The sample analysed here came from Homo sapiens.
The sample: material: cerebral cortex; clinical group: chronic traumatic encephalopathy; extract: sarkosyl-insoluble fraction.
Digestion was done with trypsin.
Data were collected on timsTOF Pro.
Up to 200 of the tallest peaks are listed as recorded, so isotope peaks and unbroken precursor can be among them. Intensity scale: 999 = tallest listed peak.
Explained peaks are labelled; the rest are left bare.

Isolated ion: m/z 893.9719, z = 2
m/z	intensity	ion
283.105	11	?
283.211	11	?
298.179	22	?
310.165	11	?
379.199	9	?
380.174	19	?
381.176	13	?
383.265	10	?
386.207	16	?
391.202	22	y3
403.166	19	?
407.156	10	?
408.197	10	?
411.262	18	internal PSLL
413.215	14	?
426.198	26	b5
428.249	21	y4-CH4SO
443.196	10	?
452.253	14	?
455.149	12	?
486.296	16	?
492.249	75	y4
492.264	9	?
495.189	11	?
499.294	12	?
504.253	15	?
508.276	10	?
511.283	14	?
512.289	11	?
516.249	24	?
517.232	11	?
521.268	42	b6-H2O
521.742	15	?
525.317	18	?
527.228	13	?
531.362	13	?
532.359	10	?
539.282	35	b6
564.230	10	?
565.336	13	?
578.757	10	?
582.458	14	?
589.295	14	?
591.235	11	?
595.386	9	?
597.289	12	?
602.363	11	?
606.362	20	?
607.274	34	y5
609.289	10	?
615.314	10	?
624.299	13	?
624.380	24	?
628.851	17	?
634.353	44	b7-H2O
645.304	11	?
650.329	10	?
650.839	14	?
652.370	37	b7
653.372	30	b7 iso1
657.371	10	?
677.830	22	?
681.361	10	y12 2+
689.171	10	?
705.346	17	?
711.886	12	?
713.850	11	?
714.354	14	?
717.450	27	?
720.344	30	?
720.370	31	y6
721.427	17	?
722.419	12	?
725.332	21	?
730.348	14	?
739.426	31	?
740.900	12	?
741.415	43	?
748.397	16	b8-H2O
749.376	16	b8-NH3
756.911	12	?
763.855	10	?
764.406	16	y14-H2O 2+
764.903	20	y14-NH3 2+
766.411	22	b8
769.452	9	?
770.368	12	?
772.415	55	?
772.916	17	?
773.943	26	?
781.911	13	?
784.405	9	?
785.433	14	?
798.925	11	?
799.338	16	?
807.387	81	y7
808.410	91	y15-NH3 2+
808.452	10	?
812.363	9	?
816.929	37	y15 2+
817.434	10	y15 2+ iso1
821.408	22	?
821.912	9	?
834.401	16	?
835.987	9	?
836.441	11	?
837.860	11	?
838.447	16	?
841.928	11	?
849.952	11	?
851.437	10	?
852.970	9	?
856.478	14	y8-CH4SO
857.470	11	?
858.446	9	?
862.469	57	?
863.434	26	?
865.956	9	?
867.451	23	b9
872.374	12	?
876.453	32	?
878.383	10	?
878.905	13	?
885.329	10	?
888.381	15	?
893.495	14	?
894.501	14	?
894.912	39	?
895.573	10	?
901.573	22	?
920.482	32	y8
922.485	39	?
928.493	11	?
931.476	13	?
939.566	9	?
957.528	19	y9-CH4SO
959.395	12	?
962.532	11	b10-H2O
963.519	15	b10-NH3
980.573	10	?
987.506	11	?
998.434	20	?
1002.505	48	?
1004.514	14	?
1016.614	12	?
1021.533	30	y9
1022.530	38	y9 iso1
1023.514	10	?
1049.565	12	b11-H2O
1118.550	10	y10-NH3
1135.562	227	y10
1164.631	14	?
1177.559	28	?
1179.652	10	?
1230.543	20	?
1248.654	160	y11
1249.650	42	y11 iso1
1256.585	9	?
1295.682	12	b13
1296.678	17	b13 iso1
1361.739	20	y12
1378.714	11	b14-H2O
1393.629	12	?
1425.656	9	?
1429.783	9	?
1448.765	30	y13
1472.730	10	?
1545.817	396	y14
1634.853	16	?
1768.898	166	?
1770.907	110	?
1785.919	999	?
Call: GPSPSLLNTISLDTM[Oxidation]PK [firm]
Monoisotopic mass: 1785.9183 Da; Bond coverage: 13 of 16; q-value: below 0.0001; Species: Homo sapiens